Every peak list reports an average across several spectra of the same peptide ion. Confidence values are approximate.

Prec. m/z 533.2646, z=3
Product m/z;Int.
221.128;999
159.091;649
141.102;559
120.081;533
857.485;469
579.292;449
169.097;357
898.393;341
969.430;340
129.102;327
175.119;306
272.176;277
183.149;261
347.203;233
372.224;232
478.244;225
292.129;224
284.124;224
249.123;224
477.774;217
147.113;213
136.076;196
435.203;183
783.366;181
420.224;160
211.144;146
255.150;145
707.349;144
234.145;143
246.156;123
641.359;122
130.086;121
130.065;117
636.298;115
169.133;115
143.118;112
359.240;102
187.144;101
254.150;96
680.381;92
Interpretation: TFWITNQQTMTAR
Assignment confidence: 99%
Runners-up: nothing close
PTMs: none
Bonds covered: 8 of 12
Taxon: Escherichia coli
Residues the ladder does not order: T1-F2, I4-Q7
Ion assignments:
m/z 120.081: imm F
m/z 159.091: imm W
m/z 175.119: y1
m/z 221.128: a2
m/z 246.156: y2
m/z 249.123: b2
m/z 347.203: y3
m/z 435.203: b3
m/z 478.244: y4
m/z 579.292: y5
m/z 707.349: y6

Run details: Organism of origin: Escherichia coli. Fragmented using HCD.